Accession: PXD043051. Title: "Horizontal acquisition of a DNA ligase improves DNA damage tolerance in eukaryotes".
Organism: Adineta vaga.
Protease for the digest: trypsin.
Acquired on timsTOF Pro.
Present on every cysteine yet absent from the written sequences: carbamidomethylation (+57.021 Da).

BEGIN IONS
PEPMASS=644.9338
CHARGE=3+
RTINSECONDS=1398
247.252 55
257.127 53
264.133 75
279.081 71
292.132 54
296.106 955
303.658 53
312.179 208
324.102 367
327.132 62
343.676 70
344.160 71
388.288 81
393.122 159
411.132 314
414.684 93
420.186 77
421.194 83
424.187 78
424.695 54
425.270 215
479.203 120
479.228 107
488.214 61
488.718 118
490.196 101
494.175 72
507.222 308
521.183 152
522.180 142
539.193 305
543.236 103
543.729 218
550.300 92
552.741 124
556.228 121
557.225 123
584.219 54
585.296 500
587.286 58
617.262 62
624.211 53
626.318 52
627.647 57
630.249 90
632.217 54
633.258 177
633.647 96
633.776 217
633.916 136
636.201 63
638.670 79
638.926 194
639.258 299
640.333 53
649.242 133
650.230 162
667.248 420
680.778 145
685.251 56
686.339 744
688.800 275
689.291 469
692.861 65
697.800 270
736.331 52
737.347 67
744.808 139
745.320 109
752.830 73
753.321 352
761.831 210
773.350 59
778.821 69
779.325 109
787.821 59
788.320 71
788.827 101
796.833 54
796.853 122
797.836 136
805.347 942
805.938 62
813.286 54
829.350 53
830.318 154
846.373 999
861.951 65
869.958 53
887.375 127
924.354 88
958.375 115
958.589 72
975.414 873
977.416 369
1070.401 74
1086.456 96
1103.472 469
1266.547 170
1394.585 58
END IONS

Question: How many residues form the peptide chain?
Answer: 14 residues long.

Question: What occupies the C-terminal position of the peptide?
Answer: Arginine (R).

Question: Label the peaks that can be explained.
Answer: y2 (312.179), y3 (425.270), y4 (585.296), y5 (686.339), y5(2+) (343.676), y6 (846.373), y7 (975.414), y7(2+) (488.214), y8 (1103.472), y9 (1266.547), y9(2+) (633.776), y10 (1394.585), y10(2+) (697.800), y11(2+) (761.831), y12(2+) (805.347), b2 (324.102), b3 (411.132), b4 (539.193), b5 (667.248), b6 (830.318), b7 (958.375), y6-NH3 (829.350), y6-H2O(2+) (414.684), y7-H2O(2+) (479.203), y8-NH3 (1086.456), y8-H2O(2+) (543.236), y8-NH3(2+) (543.729), y10-H2O(2+) (688.800), y10-NH3(2+) (689.291), y11-H2O(2+) (752.830), y11-NH3(2+) (753.321), y12-NH3(2+) (796.833), b3-H2O (393.122), b4-H2O (521.183), b5-H2O (649.242), b5-NH3 (650.230), b6-NH3 (813.286), b8-NH3 (1070.401), a2 (296.106), precursor-H2O(3+) (638.926), precursor-NH3(3+) (639.258), int QQ (257.127), int QY-CO (264.133), int QY (292.132), int QQY (420.186), int YSQQ (507.222)

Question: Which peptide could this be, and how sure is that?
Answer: CYSQQYQECTCLHR [near certain]

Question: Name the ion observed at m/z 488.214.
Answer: m/z 488.214 represents y7(2+), namely the last 7 residues (ECTCLHR), charge 2+.

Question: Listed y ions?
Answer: y2, y3, y4, y5, y6, y7, y8, y9, y10, y11 and y12.

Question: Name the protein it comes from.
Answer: Uncharacterized protein (EDS130_LOCUS28864, A0A815BD44, Adineta ricciae), residues 67 to 80 (shared; other genes: 11).